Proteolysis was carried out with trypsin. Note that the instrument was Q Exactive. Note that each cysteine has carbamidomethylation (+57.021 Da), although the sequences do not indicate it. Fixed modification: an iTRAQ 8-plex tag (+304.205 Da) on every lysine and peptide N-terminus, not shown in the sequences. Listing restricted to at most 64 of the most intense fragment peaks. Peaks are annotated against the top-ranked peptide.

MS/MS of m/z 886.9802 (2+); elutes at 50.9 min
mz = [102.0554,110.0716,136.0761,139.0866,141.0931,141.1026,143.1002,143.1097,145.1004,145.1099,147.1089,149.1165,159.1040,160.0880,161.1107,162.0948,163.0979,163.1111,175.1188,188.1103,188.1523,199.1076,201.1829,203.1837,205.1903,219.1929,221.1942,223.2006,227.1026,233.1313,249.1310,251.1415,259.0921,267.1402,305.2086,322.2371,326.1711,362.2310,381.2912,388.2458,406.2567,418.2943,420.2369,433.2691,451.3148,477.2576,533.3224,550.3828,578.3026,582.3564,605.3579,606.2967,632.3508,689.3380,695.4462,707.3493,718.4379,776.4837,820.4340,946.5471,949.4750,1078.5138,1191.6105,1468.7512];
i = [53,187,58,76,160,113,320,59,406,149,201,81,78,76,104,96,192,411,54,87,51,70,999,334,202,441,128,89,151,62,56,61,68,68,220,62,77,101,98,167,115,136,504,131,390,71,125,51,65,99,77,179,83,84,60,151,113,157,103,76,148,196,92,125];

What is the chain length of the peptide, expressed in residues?
10 residues in total.

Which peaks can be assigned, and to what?
102.0554 imm. E, 420.2369 b1, 451.3148 y1, 477.2576 b2, 578.3026 a3, 582.3564 y2, 606.2967 b3, 689.3380 b4-H2O, 695.4462 y3, 707.3493 b4, 820.4340 b5, 949.4750 b6, 1078.5138 b7, 1191.6105 b8

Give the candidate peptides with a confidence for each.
{"DGETLEELMK": "confident"}

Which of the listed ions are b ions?
b1, b2, b3, b4, b5, b6, b7 and b8.